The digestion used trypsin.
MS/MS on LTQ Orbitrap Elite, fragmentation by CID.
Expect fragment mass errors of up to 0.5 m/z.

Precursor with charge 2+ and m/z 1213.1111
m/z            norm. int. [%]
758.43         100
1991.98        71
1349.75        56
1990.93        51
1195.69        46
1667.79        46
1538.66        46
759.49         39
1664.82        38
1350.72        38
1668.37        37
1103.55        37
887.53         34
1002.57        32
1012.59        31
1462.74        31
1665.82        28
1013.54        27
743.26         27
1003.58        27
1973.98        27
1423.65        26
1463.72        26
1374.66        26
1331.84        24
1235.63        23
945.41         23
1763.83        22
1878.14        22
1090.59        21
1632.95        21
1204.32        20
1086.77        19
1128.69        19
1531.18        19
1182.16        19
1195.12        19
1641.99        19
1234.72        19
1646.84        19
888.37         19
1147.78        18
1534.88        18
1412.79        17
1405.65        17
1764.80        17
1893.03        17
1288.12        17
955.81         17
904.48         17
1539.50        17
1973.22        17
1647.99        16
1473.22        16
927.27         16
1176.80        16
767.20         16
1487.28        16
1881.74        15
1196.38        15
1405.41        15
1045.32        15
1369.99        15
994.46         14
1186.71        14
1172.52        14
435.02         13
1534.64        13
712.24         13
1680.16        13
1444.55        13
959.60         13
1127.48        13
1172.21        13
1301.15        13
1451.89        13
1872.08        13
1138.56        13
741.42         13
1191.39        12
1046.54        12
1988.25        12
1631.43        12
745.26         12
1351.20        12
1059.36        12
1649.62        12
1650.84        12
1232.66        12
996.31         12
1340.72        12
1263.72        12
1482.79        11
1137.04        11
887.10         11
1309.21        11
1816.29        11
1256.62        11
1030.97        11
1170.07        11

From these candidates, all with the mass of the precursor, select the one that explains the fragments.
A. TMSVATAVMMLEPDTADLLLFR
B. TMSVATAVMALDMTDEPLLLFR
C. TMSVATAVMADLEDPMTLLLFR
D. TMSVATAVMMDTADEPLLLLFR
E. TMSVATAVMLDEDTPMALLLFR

B (TMSVATAVMALDMTDEPLLLFR). b and y ions matched: 10 for A, 18 for B, 11 for C, 11 for D and 9 for E.

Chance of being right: 0.99
Interpreted peaks:
741.42 y6-NH3
743.26 b8-H2O
758.43 y6
759.49 y6 isotope
887.53 y7
888.37 y7 isotope
945.41 b10-H2O
1002.57 y8
1103.55 y9
1204.32 precursor-H2O^2+
1234.72 y10
1349.75 y11
1350.72 y11 isotope
1405.65 b14-H2O
1423.65 b14
1462.74 y12
1463.72 y12 isotope
1538.66 b15
1539.50 b15 isotope
1646.84 y14-H2O
1647.99 y14-H2O isotope
1649.62 b16-H2O
1664.82 y14
1665.82 y14 isotope
1667.79 b16
1763.83 y15
1990.93 b19
1991.98 b19 isotope